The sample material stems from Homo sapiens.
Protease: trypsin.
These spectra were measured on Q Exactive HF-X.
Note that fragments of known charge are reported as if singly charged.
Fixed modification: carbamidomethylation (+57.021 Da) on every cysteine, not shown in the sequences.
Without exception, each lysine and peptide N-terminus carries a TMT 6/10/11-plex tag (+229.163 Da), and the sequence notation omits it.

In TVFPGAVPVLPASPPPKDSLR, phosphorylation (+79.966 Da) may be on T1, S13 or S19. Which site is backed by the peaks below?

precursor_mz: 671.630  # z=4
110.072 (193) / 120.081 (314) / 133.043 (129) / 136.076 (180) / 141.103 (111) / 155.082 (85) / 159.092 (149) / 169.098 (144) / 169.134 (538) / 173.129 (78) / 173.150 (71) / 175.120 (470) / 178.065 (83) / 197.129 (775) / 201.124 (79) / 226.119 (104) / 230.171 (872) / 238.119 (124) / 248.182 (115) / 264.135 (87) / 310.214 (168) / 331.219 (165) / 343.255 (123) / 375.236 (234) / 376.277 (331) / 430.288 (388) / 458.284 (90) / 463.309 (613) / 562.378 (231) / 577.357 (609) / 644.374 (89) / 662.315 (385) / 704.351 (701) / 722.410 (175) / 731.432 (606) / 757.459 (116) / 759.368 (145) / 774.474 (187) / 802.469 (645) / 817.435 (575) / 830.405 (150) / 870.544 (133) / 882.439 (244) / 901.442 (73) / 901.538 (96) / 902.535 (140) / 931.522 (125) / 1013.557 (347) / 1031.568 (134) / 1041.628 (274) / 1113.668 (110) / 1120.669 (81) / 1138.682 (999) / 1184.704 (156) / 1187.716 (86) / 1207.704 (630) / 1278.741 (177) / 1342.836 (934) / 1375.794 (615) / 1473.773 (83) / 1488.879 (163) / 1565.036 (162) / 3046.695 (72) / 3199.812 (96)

Placement on S13 fits y3 at 375.236, y7 at 1041.628 and y8 at 1138.682; placement on S19 does not. The modification must be on S13, not on T1, to fit b3 at 577.357, b5 at 731.432 and b6 at 802.469. The modification is located at S13, i.e. TVFPGAVPVLPAS(ph)PPPKDSLR.

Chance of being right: 99%
Fragment assignments: 175.120 -> y1 | 375.236 -> y3 | 1041.628 -> y7 | 1138.682 -> y8 | 1473.773 -> y11 | 331.219 -> b1 | 430.288 -> b2 | 577.357 -> b3 | 731.432 -> b5 | 802.469 -> b6 | 901.538 -> b7 | 1120.669 -> y8-H2O | 1207.704 -> y9-H3PO4 | 1278.741 -> y10-H3PO4 | 1375.794 -> y11-H3PO4 | 1488.879 -> y12-H3PO4 | 774.474 -> a6 | 226.119 -> int(PGA) | 310.214 -> int(PVL) | 120.081 -> imm(F) | 230.171 -> whole tag